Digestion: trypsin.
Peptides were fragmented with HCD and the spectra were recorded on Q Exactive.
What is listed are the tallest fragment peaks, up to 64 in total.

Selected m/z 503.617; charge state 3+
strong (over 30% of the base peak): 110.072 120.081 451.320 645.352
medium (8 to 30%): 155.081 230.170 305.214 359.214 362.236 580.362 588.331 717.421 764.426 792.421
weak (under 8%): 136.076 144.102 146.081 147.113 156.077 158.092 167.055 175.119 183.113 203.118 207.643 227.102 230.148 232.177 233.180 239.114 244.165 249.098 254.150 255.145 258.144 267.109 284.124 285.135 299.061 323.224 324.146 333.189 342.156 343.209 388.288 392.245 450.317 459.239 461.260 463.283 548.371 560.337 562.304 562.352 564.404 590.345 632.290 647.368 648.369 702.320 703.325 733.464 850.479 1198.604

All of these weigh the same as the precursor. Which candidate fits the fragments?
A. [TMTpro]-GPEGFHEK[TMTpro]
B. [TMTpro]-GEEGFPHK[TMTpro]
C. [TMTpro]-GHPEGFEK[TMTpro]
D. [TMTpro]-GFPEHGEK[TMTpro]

A
For the b and y ions, the match counts are 9 for A, 2 for B, 3 for C and 3 for D.

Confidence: high
Ions assigned: 110.072 -> immonium H | 120.081 -> immonium F | 227.102 -> int PE | 239.114 -> int HE-CO | 249.098 -> int HE-H2O | 267.109 -> int HE | 284.124 -> int PEG | 285.135 -> int FH | 305.214 -> intact tag | 342.156 -> int GFH | 359.214 -> y3++ | 362.236 -> b1+ | 451.320 -> y1+ | 461.260 -> y5++ | 560.337 -> a3+ | 562.352 -> y2-H2O+ | 580.362 -> y2+ | 588.331 -> b3+ | 645.352 -> b4+ | 717.421 -> y3+ | 764.426 -> a5+ | 792.421 -> b5+